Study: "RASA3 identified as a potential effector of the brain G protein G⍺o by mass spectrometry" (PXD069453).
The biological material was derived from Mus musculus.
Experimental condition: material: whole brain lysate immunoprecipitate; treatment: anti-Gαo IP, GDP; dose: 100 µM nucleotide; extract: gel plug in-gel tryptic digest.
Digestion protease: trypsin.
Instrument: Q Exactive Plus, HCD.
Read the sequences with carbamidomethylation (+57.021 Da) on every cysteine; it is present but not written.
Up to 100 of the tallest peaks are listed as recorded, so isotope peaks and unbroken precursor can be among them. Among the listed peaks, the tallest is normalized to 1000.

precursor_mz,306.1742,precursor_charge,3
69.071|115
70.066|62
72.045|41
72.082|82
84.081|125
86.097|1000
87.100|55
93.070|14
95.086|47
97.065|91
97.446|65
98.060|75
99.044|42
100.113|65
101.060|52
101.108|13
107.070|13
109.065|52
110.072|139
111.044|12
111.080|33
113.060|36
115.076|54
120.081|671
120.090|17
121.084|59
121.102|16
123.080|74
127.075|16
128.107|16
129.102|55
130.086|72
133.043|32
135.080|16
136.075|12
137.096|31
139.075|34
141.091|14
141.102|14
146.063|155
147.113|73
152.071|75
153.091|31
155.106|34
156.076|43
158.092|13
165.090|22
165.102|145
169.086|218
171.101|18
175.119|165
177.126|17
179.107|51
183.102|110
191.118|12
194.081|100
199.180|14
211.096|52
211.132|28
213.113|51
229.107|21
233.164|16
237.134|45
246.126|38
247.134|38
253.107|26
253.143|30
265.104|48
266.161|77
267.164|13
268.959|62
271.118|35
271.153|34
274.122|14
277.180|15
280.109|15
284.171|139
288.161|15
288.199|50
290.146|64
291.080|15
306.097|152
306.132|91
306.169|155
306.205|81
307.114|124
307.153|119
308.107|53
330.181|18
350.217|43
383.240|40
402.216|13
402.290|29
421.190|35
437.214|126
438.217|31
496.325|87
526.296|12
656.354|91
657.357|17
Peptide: IFCLVHK - very high
Modified residues: only the fixed ones
Molecular formula: C43H69N11O9S
Calculated monoisotopic mass: 915.5000 Da
Error: +0.8 ppm
Bonds covered: 6 of 6
Ions assigned:
72.082  immonium V
84.081  immonium K-NH3
86.097  immonium L/I
87.100  immonium L/I iso1
101.108  immonium K
110.072  immonium H
120.081  immonium F
121.084  immonium F iso1
129.102  y1-H2O
130.086  y1-NH3
133.043  immonium C(cam)
147.113  y1
233.164  a2
266.161  y2-H2O
267.164  y2-H2O iso1
284.171  y2
350.217  internal LVH
383.240  y3
402.216  y6²⁺
421.190  b3
496.325  y4
656.354  y5
657.357  y5 iso1